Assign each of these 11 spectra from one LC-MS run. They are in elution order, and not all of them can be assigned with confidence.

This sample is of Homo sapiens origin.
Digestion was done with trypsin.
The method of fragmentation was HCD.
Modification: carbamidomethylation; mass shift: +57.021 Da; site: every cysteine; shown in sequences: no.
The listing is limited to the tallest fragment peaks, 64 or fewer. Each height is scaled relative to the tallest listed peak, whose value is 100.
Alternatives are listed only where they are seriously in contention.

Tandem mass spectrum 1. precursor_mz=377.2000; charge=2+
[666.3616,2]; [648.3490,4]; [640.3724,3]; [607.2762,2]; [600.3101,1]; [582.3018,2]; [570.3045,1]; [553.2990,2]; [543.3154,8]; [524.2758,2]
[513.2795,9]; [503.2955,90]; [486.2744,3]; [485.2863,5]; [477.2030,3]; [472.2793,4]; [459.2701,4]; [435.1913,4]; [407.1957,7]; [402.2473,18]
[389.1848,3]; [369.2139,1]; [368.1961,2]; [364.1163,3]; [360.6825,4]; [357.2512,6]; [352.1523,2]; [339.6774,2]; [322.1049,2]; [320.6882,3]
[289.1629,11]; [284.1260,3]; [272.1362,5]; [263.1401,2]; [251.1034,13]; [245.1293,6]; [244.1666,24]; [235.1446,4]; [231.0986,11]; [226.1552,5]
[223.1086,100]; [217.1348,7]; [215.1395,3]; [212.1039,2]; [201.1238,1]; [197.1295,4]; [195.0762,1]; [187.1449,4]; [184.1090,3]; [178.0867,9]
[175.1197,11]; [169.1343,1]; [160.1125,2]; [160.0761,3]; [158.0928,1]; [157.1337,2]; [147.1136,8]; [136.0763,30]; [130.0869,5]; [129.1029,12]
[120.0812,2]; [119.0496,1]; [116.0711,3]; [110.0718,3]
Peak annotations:
175.12  y1 +R
289.16  y2 +N
402.25  y3 +L
503.30  y4 +T
666.36  y5 +Y
251.10  b2 +SY
352.15  b3 +T
158.09  y1-NH3
272.14  y2-NH3
485.29  y4-H2O
648.35  y5-H2O
223.11  a2
368.20  p-H2O^2
187.14  internal TL-CO
197.13  internal TL-H2O
215.14  internal TL
136.08  Imm-Y
Assignment: SYTLNR (95%)
Modifications: none
Error: +5.0 ppm
Bonds covered: 5 of 5
Neutral mass: 752.385 Da
Order not shown by the fragments: none

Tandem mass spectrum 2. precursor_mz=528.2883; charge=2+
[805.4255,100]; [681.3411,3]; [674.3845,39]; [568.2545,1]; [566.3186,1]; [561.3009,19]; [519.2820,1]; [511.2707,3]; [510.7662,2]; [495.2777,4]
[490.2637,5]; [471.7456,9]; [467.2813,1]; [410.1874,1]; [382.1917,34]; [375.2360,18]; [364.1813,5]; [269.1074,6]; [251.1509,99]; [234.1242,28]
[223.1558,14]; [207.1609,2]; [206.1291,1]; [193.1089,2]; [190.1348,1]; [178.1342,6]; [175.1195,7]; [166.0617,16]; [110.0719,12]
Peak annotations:
175.12  y1 +R
375.24  y3 +TV
490.26  y4 +D
561.30  y5 +A
674.38  y6 +I
805.43  y7 +M
471.75  y8^2 +H
251.15  b2 +LH
382.19  b3 +M
495.28  b4 +I
566.32  b5 +A
681.34  b6 +D
364.18  b3-H2O
223.16  a2
467.28  a4
519.28  p-H2O^2
269.11  internal HM
110.07  Imm-H
Assignment: LHMIADTVR (99%)
Modifications: none
Error: +2.6 ppm
Bonds covered: 7 of 8
Protein match: Rap guanine nucleotide exchange factor 5 (RAPGEF5, Q92565)
Neutral mass: 1054.562 Da
Order not shown by the fragments: T7-V8

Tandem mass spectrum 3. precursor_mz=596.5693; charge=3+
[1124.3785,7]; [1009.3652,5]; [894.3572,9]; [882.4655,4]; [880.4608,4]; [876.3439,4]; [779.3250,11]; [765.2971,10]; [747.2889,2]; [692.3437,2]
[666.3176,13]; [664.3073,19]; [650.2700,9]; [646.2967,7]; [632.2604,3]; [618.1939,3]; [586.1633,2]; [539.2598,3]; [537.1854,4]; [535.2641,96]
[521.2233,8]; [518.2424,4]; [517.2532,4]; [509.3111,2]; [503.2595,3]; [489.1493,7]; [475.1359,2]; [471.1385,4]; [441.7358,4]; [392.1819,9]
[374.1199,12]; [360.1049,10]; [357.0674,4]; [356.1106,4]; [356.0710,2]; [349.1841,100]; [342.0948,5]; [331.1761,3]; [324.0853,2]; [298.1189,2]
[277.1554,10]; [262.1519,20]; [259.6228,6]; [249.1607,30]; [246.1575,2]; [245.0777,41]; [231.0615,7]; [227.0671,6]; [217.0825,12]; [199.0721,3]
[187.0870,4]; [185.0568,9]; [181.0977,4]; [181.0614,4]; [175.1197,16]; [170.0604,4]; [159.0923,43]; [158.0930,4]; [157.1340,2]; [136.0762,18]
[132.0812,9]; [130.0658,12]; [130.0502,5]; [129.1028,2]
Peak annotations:
175.12  y1 +R
262.15  y2 +S
349.18  y3 +S
535.26  y4 +W
664.31  y5 +E
894.36  y7 +DD
277.16  b2 +YI
392.18  b3 +D
521.22  b4 +E
650.27  b5 +E
765.30  b6 +D
1009.37  b8 +ED
158.09  y1-NH3
331.18  y3-H2O
517.25  y4-H2O
518.24  y4-NH3
259.62  y4-NH3^2
646.30  y5-H2O
876.34  y7-H2O
632.26  b5-H2O
747.29  b6-H2O
249.16  a2
217.08  internal DE-CO
227.07  internal DE-H2O
231.06  internal DD
245.08  internal DE
342.09  internal DED-H2O
356.11  internal DEE-H2O
360.10  internal DED
374.12  internal DEE
475.14  internal DEDD
489.15  internal DEED
136.08  Imm-Y
159.09  Imm-W
Assignment: YIDEEDEDDEWSSR (99%)
Modifications: none
Error: +3.1 ppm
Bonds covered: 12 of 13
Protein match: Rap guanine nucleotide exchange factor 5 (RAPGEF5, Q92565)
Neutral mass: 1786.686 Da
Order not shown by the fragments: Y1-I2

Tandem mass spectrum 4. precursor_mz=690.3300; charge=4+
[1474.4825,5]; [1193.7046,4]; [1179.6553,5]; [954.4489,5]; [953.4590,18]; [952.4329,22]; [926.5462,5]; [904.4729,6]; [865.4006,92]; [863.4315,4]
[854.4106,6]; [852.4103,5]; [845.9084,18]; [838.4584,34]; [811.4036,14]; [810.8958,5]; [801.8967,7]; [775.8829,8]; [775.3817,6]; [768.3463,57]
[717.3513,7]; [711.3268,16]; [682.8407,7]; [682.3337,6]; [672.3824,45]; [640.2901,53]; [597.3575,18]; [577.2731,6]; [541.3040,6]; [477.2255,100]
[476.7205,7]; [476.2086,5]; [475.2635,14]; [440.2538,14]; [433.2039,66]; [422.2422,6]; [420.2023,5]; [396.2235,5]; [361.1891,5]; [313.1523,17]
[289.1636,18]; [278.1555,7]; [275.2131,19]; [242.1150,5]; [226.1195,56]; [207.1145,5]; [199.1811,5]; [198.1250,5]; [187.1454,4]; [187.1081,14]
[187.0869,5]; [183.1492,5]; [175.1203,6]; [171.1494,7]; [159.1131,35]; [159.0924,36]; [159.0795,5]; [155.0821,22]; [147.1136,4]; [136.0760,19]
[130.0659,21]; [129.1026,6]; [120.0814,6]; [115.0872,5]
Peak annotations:
175.12  y1 +R
289.16  y3 +GG
420.20  y4 +M
477.23  y5 +G
640.29  y6 +Y
711.33  y7 +A
768.35  y8 +G
865.40  y9 +P
433.20  y9^2
952.43  y10 +S
476.72  y10^2
187.11  b2 +SV
775.38  b15^2
159.11  a2
155.08  internal GP
198.13  internal PQ-CO
226.12  internal PQ
242.12  internal SGP
313.15  internal PQS
136.08  Imm-Y
159.09  Imm-W
775.88  b15^2 13C
Assignment: SVPQSGPTVRPQEDAWASPGAYGMGGR (90%)
Modifications: none
Error: -0.7 ppm
Bonds covered: 11 of 26
Protein match: BAG family molecular chaperone regulator 4 (BAG4, O95429)
Neutral mass: 2757.291 Da
Order not shown by the fragments: S1-V2, P3-A15, W16-A17

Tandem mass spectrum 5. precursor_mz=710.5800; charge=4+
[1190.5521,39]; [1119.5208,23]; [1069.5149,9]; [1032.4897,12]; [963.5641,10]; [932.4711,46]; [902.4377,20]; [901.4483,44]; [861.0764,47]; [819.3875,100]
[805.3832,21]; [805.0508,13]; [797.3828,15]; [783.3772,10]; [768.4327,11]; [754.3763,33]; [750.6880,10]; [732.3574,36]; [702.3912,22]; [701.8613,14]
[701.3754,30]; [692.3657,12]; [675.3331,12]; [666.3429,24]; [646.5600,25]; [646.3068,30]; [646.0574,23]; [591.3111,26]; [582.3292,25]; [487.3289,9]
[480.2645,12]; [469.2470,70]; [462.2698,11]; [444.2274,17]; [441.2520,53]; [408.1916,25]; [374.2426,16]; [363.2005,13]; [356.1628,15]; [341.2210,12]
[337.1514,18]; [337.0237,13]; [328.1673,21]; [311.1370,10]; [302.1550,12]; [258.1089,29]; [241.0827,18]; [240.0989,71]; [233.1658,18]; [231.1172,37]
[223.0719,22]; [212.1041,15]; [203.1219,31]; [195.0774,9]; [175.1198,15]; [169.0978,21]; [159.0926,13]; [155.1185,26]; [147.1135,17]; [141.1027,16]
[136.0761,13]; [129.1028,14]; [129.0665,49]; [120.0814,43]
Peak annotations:
175.12  y1 +R
480.26  y4 +GTF
666.34  y5 +W
797.38  y6 +M
783.38  y14^2
901.45  y16^2 +HV
805.38  y21^3
646.31  y23^4 +PA
258.11  b2 +EQ
203.12  y3-H2O^2
240.10  b2-H2O
241.08  b2-NH3
337.15  b3-H2O
408.19  b4-H2O
444.23  internal QPAF
120.08  Imm-F
136.08  Imm-Y
159.09  Imm-W
646.56  y23^4 13C
Assignment: EQPAFQYSSHVSLQ(deam)ASSGHMWGTFR (50%) or EQPAFQ(deam)YSSHVSLQASSGHMWGTFR (25%) or EQPAFQYSSHVSLQASSGHMWGTFR isolated at M+1 (15%)
Protein match: Polymerase delta-interacting protein 2 (POLDIP2, Q9Y2S7)
Neutral mass: 2838.291 Da

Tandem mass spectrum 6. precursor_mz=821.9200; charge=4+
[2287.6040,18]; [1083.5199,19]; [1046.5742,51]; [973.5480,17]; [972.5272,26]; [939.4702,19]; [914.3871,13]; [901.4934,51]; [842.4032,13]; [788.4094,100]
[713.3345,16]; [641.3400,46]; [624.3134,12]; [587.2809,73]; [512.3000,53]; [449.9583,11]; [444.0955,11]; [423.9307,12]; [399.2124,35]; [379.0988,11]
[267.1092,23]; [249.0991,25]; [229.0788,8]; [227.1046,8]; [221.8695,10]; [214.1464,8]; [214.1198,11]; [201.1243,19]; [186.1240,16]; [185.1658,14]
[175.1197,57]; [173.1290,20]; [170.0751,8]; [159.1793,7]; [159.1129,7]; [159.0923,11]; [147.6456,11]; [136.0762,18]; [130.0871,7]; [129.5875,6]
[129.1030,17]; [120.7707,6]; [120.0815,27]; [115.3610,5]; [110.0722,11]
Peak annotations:
175.12  y1 +R
399.21  y3 +SH
512.30  y4 +L
641.34  y5 +E
788.41  y6 +F
901.49  y7 +L
972.53  y8 +A
267.11  b2 +EH
624.31  y5-NH3
249.10  b2-H2O
173.13  internal LS-CO
186.12  internal VN-CO
201.12  internal LS
214.12  internal VN
110.07  Imm-H
120.08  Imm-F
136.08  Imm-Y
Assignment: EHQELKSYVNHLYVIDSQQALFELSHR isolated at M+1 (85%)
Modifications: none
Bonds covered: 8 of 26
Protein match: Rap guanine nucleotide exchange factor 5 (RAPGEF5, Q92565)
Neutral mass: 3283.651 Da (M+1 peak)
Order not shown by the fragments: E1-H2, Q3-Q19, S25-H26

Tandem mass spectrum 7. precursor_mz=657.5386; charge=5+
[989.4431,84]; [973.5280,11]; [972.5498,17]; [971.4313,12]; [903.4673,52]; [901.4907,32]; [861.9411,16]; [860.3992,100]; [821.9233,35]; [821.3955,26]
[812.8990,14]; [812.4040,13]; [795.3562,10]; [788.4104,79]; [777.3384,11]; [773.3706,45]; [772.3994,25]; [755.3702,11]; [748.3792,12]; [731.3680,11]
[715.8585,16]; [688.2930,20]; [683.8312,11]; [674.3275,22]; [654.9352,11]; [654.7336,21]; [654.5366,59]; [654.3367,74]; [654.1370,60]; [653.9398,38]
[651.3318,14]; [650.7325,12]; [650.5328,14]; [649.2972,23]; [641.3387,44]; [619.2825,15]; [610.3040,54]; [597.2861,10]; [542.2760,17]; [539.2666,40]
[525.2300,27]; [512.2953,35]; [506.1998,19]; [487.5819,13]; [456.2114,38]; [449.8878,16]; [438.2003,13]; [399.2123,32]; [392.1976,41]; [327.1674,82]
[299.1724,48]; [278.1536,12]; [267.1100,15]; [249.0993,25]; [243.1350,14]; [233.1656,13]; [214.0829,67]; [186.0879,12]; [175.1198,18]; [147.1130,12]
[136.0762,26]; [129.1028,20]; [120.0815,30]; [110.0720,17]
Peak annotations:
175.12  y1 +R
399.21  y3 +SH
512.30  y4 +L
641.34  y5 +E
788.41  y6 +F
901.49  y7 +L
715.86  y12^2
772.40  y13^2 +I
903.47  y15^2 +YV
267.11  b2 +EH
249.10  b2-H2O
506.20  b4-H2O
619.28  b5-H2O
674.33  b11-H2O^2
731.37  b12-NH3^2
812.40  b13-H2O^2
812.90  b13-NH3^2
861.94  b14-H2O^2
653.94  p-H2O^5
654.14  p-NH3^5
110.07  Imm-H
120.08  Imm-F
136.08  Imm-Y
654.34  p-NH3^5 13C
654.54  p-NH3^5 13C2
654.73  p-NH3^5 13C3
Assignment: EHQELKSYVNHLYVIDSQQALFELSHR (90%)
Modifications: none
Error: +4.4 ppm
Bonds covered: 10 of 26
Protein match: Rap guanine nucleotide exchange factor 5 (RAPGEF5, Q92565)
Neutral mass: 3282.657 Da
Order not shown by the fragments: E1-H2, Q3-L12, Y13-V14, D16-A20, S25-H26

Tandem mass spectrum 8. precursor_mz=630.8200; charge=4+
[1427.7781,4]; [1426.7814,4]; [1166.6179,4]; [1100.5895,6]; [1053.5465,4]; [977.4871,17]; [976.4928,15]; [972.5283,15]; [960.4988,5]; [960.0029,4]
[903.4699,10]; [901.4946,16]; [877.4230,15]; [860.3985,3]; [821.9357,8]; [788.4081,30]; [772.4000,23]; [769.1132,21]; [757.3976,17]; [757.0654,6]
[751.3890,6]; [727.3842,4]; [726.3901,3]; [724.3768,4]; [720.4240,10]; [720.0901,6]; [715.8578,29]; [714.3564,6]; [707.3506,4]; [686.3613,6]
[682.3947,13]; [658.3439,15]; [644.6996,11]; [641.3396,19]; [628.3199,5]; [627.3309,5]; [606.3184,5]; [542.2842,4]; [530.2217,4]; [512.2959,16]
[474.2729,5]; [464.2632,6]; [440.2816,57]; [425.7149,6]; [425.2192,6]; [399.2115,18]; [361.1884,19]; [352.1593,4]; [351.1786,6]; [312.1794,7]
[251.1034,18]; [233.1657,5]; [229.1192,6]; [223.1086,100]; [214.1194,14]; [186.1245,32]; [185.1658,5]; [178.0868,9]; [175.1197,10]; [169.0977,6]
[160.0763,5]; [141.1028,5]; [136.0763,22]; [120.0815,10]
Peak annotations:
175.12  y1 +R
312.18  y2 +H
399.21  y3 +S
512.30  y4 +L
641.34  y5 +E
788.41  y6 +F
901.49  y7 +L
972.53  y8 +A
1100.59  y9 +Q
658.34  y11^2 +SQ
715.86  y12^2 +D
772.40  y13^2 +I
821.94  y14^2 +V
903.47  y15^2 +Y
960.00  y16^2 +L
757.07  y19^3 +VNH
251.10  b2 +SY
714.36  b6
877.42  b7 +Y
976.49  b8 +V
542.28  y9-NH3^2
606.32  y10-NH3^2
707.35  y12-NH3^2
860.40  b7-NH3
223.11  a2
686.36  a6
186.12  internal VN-CO
214.12  internal VN
229.12  internal ID
351.18  internal VNH
464.26  internal VNHL
120.08  Imm-F
136.08  Imm-Y
757.40  y19^3 13C
960.50  y16^2 13C
Assignment: SYVNHLYVIDSQQALFELSHR isolated at M+1 (90%)
Modifications: none
Bonds covered: 16 of 20
Protein match: Rap guanine nucleotide exchange factor 5 (RAPGEF5, Q92565)
Neutral mass: 2519.251 Da (M+1 peak)
Order not shown by the fragments: S1-Y2, V3-H5, S11-Q12

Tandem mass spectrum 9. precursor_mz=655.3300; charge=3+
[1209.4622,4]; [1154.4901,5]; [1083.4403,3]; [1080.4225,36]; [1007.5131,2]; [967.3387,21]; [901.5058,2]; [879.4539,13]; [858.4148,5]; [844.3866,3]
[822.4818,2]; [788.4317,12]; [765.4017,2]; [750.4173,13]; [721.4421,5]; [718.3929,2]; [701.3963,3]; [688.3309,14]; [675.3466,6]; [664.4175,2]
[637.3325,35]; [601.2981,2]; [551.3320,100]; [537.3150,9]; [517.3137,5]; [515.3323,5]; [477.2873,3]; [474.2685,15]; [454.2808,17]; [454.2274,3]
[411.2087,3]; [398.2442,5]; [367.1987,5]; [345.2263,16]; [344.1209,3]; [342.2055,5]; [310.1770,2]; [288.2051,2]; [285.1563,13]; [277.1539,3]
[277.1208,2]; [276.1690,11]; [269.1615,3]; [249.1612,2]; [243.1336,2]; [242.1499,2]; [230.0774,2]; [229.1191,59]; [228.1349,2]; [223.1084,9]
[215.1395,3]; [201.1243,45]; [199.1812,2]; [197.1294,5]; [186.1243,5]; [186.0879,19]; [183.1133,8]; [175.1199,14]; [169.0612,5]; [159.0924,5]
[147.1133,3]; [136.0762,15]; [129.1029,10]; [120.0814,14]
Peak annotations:
175.12  y1 +R
288.21  y2 +L
345.23  y3 +G
474.27  y4 +E
637.33  y5 +Y
750.42  y6 +L
879.45  y7 +E
1007.51  y8 +Q
186.09  b2 +GQ
285.16  b3 +V
398.24  b4 +L
367.20  y6-NH3^2
169.06  b2-NH3
136.08  Imm-Y
Assignment: GQVLNSDELQELYEGLR isolated at M+1 (60%) or GQVLN(deam)SDELQELYEGLR (25%)
Protein match: Pyridoxal kinase (PDXK, O00764)
Neutral mass: 1962.968 Da (M+1 peak)

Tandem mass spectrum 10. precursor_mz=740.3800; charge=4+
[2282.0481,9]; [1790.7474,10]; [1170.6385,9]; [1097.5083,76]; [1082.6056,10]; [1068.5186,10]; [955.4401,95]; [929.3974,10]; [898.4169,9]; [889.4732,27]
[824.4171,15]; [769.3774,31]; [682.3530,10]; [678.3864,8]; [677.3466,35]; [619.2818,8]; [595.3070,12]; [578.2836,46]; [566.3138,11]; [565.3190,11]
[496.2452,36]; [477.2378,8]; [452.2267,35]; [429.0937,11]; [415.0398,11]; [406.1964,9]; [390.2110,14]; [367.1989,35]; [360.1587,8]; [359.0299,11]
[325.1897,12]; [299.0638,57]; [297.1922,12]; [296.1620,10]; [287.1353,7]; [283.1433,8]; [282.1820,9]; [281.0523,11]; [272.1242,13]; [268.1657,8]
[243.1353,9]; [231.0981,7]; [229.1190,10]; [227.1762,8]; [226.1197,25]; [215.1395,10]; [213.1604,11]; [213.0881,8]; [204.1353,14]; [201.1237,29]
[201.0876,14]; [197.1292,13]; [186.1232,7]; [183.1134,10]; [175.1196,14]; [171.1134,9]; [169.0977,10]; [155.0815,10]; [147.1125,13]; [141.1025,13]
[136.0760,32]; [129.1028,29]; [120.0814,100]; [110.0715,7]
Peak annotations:
147.11  y1 +K
204.14  y2 +G
367.20  y3 +Y
496.25  y4 +E
595.31  y5 +V
682.35  y6 +S
769.38  y7 +S
898.42  y8 +E
955.44  y9 +G
1068.52  y10 +L
325.19  b3 +PNI
889.47  b16^2
129.10  y1-H2O
186.12  y2-H2O
578.28  y5-NH3
297.19  a3
141.10  internal AP-CO
169.10  internal AP
171.11  internal VA
183.11  internal VT-H2O
197.13  internal PV
201.12  internal VT
213.09  internal DP
227.18  internal LL
229.12  internal VE
268.17  internal VAP
110.07  Imm-H
120.08  Imm-F
136.08  Imm-Y
Assignment: PNIFHKDPDVTVAPVFLLGESSVEYGK (90%)
Modifications: none
Error: -9.0 ppm
Bonds covered: 12 of 26
Protein match: Fatty acid desaturase 3 (FADS3, Q9Y5Q0)
Neutral mass: 2957.491 Da
Order not shown by the fragments: P1-I3, F4-F16

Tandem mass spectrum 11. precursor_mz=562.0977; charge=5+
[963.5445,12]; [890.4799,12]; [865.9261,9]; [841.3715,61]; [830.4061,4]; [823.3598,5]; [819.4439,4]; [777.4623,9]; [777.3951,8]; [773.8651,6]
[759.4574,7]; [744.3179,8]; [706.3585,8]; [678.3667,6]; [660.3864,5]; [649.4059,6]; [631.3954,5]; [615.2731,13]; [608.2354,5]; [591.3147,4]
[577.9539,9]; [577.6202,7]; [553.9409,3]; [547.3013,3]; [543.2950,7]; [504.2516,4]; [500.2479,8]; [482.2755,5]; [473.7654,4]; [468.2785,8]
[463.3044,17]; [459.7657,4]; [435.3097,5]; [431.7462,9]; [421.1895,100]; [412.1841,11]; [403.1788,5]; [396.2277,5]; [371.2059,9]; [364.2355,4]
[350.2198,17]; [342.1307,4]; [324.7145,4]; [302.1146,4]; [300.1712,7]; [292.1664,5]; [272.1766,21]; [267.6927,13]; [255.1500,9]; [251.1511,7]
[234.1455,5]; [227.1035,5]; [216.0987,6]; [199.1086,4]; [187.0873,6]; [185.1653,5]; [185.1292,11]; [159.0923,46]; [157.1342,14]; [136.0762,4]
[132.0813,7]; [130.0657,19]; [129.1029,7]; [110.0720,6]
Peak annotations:
234.15  y2 +SK
371.21  y3 +H
500.25  y4 +E
615.27  y5 +D
744.32  y6 +E
841.37  y7 +P
421.19  y7^2
773.87  y12^2
830.41  y13^2 +L
553.94  y13^3
865.93  y14^2 +A
577.62  y14^3
350.22  b3 +VLH
463.30  b4 +L
649.41  b6 +VS
777.46  b7 +Q
963.54  b8 +W
482.28  b8^2
129.10  y1-H2O
823.36  y7-H2O
412.18  y7-H2O^2
631.40  b6-H2O
759.46  b7-H2O
473.77  b8-NH3^2
185.17  a2
435.31  a4
157.13  internal IA-CO
185.13  internal IA
199.11  internal PE-CO
216.10  internal SQ
227.10  internal PE
251.15  internal LH
272.18  internal WI-CO
292.17  internal YK
300.17  internal WI
302.11  internal DW
342.13  internal PED
364.24  internal LHL
543.30  internal KDWL
608.24  internal PEDEH
110.07  Imm-H
136.08  Imm-Y
159.09  Imm-W
577.95  y14^3 13C
Assignment: VLHLVSQWIALYKDWLPEDEHSK (99%)
Modifications: none
Error: +1.1 ppm
Bonds covered: 14 of 22
Protein match: Rap guanine nucleotide exchange factor 5 (RAPGEF5, Q92565)
Neutral mass: 2805.452 Da
Order not shown by the fragments: V1-H3, V5-S6, Y12-L16, S22-K23